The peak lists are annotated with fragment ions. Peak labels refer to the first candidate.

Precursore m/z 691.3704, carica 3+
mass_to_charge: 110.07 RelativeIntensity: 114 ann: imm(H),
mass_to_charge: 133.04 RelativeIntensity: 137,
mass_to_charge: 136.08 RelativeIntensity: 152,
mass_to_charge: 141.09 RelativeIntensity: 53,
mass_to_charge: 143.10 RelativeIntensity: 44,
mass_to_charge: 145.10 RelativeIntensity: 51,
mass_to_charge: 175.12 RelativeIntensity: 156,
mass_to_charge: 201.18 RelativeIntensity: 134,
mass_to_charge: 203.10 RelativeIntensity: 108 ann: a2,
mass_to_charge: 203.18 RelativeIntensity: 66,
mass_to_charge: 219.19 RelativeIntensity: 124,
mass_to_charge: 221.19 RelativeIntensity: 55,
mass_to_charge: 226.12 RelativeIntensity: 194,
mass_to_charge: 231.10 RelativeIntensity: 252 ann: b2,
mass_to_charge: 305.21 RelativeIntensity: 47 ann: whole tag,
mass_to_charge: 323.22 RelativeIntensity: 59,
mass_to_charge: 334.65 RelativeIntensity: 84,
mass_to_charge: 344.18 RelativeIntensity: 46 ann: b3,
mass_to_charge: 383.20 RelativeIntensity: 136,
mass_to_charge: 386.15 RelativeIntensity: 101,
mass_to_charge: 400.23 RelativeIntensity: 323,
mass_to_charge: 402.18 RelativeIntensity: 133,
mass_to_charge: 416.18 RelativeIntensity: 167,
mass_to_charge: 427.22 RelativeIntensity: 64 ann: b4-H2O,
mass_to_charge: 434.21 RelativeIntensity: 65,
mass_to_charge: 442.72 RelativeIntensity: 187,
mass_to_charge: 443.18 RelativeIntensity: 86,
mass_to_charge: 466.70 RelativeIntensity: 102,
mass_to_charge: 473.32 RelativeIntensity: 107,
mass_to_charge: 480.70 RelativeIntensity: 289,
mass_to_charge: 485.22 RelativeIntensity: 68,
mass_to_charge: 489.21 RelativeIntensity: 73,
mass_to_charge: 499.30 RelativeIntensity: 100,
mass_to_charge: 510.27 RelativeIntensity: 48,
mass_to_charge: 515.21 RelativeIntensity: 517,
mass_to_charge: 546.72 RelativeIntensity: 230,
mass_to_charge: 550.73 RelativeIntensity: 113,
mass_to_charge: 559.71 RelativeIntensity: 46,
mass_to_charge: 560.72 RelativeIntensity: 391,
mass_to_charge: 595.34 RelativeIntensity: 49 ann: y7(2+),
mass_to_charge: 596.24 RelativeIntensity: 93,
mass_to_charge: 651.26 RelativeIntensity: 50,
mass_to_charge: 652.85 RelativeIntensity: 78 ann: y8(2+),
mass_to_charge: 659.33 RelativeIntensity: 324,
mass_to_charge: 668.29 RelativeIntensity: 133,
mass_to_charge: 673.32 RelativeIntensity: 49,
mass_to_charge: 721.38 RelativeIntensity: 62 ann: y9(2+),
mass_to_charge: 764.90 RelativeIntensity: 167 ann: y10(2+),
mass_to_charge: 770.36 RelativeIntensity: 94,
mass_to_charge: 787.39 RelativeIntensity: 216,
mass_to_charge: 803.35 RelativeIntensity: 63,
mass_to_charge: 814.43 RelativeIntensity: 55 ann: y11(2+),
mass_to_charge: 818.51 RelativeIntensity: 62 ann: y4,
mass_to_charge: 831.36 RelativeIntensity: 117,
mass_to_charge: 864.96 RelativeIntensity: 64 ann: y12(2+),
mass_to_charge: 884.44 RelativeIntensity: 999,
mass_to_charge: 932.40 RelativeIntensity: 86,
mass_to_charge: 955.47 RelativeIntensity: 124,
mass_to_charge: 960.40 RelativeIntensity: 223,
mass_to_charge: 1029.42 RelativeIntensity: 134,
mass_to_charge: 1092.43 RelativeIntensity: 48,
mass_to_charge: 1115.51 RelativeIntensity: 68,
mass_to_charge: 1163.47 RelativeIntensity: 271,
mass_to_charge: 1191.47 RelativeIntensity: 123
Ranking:
1) TELTVSHDFSHPNRK[iTRAQ8plex] | fairly confident, 90%
PTMs: an iTRAQ 8-plex tag on K15 | Chemical formula: C83[13C]7H142N27[15N]O28 | Intensity explained: 13% | Bond coverage: 8 of 14 | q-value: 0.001

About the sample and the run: The sample under study is from Penaeus vannamei. Conditions of this sample: material: hepatopancreas; treatment: white spot syndrome virus infection; time: 12 h post infection. The digestion used trypsin. Measurements were performed with Q Exactive HF as the instrument.